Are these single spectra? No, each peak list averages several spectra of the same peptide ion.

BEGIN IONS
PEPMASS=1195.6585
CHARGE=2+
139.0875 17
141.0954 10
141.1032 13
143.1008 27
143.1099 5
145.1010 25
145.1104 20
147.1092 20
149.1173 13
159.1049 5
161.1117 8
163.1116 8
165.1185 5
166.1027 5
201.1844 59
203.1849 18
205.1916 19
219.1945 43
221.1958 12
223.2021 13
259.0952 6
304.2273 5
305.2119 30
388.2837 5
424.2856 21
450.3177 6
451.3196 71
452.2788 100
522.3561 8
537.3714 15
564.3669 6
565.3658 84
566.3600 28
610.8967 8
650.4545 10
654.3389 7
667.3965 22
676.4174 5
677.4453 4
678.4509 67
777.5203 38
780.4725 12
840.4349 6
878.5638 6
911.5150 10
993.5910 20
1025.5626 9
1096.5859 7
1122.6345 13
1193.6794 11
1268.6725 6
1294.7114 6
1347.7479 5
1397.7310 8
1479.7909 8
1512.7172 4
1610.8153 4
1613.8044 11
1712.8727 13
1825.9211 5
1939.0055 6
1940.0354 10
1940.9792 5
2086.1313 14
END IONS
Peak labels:
  451.3196 y(1) +K(itraq8)
  566.3600 y(2) +D
  667.3965 y(3) +T
  780.4725 y(4) +L
  911.5150 y(5) +M
  1025.5626 y(6) +N
  1096.5859 y(7) +A
  1268.6725 y(9) +AT
  1397.7310 y(10) +E
  1512.7172 y(11) +D
  1613.8044 y(12) +T
  1712.8727 y(13) +V
  1825.9211 y(14) +I
  1939.0055 y(15) +L
  452.2788 b(1) +(itraq8)-F
  565.3658 b(2) +L
  678.4509 b(3) +I
  777.5203 b(4) +V
  878.5638 b(5) +T
  993.5910 b(6) +D
  1122.6345 b(7) +E
  1193.6794 b(8) +A
  1294.7114 b(9) +T
  1479.7909 b(11) +AN
  1610.8153 b(12) +M
  1940.0354 b(15) +LTD
  1347.7479 b(10)-H2O
  424.2856 a(1)
  537.3714 a(2)
  650.4545 a(3)
  305.2119 tag ion
Sequence: (itraq8)-FLIVTDEATANMLTDK(itraq8)
Probability: 99%
Modifications: an iTRAQ 8-plex tag on the N-terminus and an iTRAQ 8-plex tag on K16
Molecular formula: C92[13C]14H176N24[15N]2O33S
Explained intensity: 61%
Protein match: tRNA-modifying protein YgfZ (ygfZ, P0ADE8)
Position in protein: 161-176
Stretches of unproven order: none

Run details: The sample was prepared from Escherichia coli. The experiment used HCD for fragmentation.